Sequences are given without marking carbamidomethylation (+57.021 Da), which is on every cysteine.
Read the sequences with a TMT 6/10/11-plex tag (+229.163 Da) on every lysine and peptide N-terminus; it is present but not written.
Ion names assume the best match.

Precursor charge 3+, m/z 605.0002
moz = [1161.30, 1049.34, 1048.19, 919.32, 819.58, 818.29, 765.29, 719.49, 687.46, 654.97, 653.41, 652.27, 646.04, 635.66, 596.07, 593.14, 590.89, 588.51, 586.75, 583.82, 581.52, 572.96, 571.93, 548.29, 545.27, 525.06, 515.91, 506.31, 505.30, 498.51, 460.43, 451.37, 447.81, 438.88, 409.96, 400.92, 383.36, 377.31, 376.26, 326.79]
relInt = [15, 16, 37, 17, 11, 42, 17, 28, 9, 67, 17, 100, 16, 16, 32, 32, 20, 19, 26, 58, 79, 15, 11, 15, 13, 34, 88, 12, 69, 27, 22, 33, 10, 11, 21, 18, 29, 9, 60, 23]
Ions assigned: 376.26 [y1], 505.30 [y2], 652.27 [y3], 326.79 [y3++], 765.29 [y4], 383.36 [y4++], 447.81 [y5++], 498.51 [y6++], 818.29 [b5], 409.96 [b5++], 919.32 [b6], 460.43 [b6++], 525.06 [b7++], 581.52 [b8++], 654.97 [b9++], 719.49 [b10++], 438.88 [y5-H2O++], 451.37 [b6-H2O++], 515.91 [b7-H2O++], 377.31 [y1 M+1], 506.31 [y2 M+1], 653.41 [y3 M+1]
Assignment: LQM(+15.99)SITEIM(+15.99)EK [0.99]
Formula: C72[13C]8H139N15[15N]2O25S2; Share of listed intensity explained: 68%; Backbone bonds with an ion: 6 of 10; Organism: Homo sapiens; Neutral mass: 1811.979 Da

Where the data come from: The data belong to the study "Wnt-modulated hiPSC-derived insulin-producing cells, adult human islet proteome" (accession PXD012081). Source organism: Homo sapiens. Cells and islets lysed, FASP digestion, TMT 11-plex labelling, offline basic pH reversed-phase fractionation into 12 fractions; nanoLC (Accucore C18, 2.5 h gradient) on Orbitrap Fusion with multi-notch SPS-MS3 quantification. Experimental condition: run type: fraction series; material: hiPSC-derived pancreatic endocrine cells and adult pancreatic islets (mixed in TMT pool); extract: basic pH reversed-phase peptide fraction. Protease for the digest: trypsin. Run on Orbitrap Fusion, fragmented with CID. Fragment tolerance: 0.5 m/z.